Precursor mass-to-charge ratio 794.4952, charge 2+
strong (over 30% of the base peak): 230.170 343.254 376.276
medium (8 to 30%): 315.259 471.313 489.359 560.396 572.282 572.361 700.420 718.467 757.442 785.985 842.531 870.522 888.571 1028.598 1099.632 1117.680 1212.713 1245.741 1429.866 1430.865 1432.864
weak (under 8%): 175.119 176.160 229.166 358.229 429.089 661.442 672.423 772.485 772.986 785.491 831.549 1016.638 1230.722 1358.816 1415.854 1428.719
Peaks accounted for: 376.276 y1 +K(+229.16), 489.359 y2 +L, 560.396 y3 +A, 661.442 y4 +T, 718.467 y5 +G, 831.549 y6 +L, 888.571 y7 +G, 1016.638 y8 +Q, 1117.680 y9 +T, 1245.741 y10 +Q, 343.254 b1 +(+229.16)-L, 471.313 b2 +Q, 572.361 b3 +T, 700.420 b4 +Q, 757.442 b5 +G, 870.522 b6 +L, 1028.598 b8 +GT, 1099.632 b9 +A, 1212.713 b10 +L, 315.259 a1, 672.423 a4, 842.531 a6, 785.491 precursor-H2O++, 785.985 precursor-NH3++, 230.170 whole tag
Leading candidate: (+229.16)-LQTQGLGTALK(+229.16)
Confidence: very high, 99%
Mass error: -0.2 ppm | Matched intensity: 76% | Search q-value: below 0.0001 | Measured neutral mass: 1586.976 Da | Stretches of unproven order: none

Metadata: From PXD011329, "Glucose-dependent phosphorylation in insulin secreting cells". Species of origin: Rattus norvegicus. Conditions of this sample: strain: INS-1E; material: cell lysate; medium: Krebs-Ringer bicarbonate HEPES buffer; multiplexed conditions: high glucose 16.7 mM and low glucose 2.5 mM at 5, 30 and 60 min. The sample was digested using trypsin. Note that the instrument was LTQ Orbitrap Elite.